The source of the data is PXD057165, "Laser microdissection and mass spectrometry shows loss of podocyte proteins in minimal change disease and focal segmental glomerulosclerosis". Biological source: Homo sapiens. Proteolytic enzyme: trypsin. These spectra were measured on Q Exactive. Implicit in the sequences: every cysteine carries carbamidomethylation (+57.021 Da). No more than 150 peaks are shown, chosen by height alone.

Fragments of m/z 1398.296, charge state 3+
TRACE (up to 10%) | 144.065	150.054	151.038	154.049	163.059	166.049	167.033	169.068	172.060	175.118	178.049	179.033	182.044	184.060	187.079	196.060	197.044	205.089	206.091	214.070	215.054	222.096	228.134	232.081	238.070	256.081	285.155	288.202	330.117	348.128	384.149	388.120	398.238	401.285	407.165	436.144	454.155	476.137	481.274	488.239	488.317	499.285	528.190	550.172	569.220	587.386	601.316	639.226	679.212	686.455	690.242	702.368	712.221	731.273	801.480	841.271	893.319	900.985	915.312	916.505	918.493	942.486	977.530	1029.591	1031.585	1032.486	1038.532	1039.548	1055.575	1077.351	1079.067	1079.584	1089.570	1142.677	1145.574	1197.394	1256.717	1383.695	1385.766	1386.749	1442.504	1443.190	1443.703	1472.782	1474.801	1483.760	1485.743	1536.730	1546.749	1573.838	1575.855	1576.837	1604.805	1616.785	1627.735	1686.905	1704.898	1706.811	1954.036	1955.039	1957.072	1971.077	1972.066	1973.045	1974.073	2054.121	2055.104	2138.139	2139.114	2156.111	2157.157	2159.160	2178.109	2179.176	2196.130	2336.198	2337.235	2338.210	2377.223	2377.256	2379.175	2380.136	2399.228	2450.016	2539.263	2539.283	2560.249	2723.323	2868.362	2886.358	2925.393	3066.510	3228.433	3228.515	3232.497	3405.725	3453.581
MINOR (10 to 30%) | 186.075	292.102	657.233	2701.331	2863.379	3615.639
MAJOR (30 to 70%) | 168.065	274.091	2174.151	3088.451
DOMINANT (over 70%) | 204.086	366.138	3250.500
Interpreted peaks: 366.138 [oxonium HexHexNAc] | 204.086 [oxonium HexNAc] | 2174.151 [Y1] | 274.091 [oxonium NeuAc-H2O] | 168.065 [oxonium HexNAc-2H2O] | 292.102 [oxonium NeuAc] | 657.233 [oxonium HexHexNAcNeuAc] | 186.075 [oxonium HexNAc-H2O] | 2701.331 [Y4] | 2863.379 [Y5] | 205.089 [oxonium HexNAc M+1] | 528.190 [oxonium Hex2HexNAc] | 488.317 [y4] | 801.480 [y7] | 1573.838 [y14] | 916.505 [y8] | 1256.717 [y11] | 1029.591 [y9] | 686.455 [y6] | 1472.782 [y13] | 2539.283 [Y3] | 1971.077 [Y0] | 169.068 [oxonium HexNAc-2H2O M+1] | 144.065 [oxonium HexNAc fragment] | 175.118 [y1] | 1972.066 [Y0 M+1] | 2377.223 [Y2] | 587.386 [y5] | 288.202 [y2] | 1142.677 [y10] | 398.238 [b4] | 187.079 [oxonium HexNAc-H2O M+1] | 206.091 [oxonium HexNAc M+2] | 228.134 [int NI]
Leading candidate: AVNITSENLIDDVVSLIR, glycosylated (about 2222 Da of glycan, composition uncertain) (strong)
Precursor neutral mass: 4191.866 Da